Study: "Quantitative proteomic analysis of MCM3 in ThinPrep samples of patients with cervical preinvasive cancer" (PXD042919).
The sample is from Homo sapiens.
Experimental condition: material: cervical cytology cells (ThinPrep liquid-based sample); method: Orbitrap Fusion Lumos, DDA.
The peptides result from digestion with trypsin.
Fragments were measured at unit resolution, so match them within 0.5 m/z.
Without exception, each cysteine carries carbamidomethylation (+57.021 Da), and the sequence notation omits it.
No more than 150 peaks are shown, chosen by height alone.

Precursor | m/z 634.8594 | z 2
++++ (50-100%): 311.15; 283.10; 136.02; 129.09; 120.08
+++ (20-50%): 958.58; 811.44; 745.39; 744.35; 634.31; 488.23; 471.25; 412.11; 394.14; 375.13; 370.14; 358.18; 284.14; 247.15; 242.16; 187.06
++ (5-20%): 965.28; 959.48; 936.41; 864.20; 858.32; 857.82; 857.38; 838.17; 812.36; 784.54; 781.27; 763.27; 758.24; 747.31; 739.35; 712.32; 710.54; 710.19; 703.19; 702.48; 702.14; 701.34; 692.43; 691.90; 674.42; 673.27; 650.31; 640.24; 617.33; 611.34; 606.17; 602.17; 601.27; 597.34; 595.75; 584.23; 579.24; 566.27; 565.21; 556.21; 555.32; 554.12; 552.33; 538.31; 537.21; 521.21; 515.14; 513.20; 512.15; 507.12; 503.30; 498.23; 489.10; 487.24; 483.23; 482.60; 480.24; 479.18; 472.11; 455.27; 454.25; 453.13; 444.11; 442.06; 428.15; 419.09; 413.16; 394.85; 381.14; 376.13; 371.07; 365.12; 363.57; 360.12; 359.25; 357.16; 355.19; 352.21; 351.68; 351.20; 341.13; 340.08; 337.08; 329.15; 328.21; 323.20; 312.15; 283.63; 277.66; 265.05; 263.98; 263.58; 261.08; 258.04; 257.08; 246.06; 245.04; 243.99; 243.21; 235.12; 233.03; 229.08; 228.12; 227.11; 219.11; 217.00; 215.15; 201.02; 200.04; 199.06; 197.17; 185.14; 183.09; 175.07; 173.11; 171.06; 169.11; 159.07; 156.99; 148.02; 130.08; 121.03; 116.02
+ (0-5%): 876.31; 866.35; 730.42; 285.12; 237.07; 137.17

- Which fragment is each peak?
  136.02 immonium Y | 148.02 y1 | 229.08 y2-H2O | 247.15 y2 | 283.10 a2 | 311.15 b2 | 357.16 y3-H2O | 358.18 y3-NH3 | 359.25 y3-NH3 13C | 375.13 y3 | 376.13 y3 13C | 394.14 b3-H2O | 412.11 b3 | 413.16 b3 13C | 471.25 y4-NH3 | 472.11 y4-NH3 13C | 488.23 y4 | 489.10 y4 13C | 507.12 b4-H2O | 601.27 y5 | 602.17 y5 13C | 650.31 b5-H2O | 744.35 y6 | 745.39 y6 13C | 781.27 b6 | 857.38 y7 | 958.58 y8 | 959.48 y8 13C

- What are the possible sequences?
  FYTIE(me)ILKVE (prob. 0.90)

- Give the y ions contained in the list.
  y1, y2, y3, y4, y5, y6, y7 and y8.

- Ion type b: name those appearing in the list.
  b2, b3 and b6.

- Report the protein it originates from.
  Prolactin-inducible protein (PIP, P12273), residues 137 to 146.

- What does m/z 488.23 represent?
  Assignment for m/z 488.23: y4, i.e. the last 4 residues (LKVE), charge 1+.